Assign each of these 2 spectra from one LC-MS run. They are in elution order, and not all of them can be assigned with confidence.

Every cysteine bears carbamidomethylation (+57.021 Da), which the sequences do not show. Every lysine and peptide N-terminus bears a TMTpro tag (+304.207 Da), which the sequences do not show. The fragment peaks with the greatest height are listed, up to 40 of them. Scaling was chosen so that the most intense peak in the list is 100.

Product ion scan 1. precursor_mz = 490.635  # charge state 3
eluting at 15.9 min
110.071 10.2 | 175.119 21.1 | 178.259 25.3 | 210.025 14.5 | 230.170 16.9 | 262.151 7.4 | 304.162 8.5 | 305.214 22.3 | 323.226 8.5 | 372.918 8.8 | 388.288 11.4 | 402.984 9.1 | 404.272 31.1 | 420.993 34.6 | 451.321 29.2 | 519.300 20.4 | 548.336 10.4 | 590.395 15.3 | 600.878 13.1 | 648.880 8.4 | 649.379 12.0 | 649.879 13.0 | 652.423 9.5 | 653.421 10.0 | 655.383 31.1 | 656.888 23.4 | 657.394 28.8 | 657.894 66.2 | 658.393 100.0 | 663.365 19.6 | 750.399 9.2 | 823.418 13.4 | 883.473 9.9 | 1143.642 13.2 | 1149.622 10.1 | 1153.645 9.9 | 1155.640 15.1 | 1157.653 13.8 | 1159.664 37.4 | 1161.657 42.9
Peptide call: no peptide assigned

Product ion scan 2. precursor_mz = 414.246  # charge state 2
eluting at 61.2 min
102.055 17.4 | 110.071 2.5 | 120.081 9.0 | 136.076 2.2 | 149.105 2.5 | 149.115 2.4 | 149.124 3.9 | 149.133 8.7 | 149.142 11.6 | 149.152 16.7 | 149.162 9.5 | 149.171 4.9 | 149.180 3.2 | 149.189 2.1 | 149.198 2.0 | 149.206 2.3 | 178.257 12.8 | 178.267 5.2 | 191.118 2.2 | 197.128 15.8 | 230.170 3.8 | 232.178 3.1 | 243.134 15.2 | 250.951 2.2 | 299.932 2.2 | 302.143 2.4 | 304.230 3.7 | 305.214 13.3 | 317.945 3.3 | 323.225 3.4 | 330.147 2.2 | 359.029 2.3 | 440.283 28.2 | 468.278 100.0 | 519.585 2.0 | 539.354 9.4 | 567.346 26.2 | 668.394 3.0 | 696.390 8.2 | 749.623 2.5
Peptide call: no reliable match

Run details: Species sampled: Mus musculus. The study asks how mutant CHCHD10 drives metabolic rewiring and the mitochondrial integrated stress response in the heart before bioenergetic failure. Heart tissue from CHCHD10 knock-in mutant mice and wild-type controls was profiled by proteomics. The sample: material: heart. Enzyme: trypsin. The peptide ions were fragmented by HCD; the mass spectrometer was Orbitrap Fusion Lumos.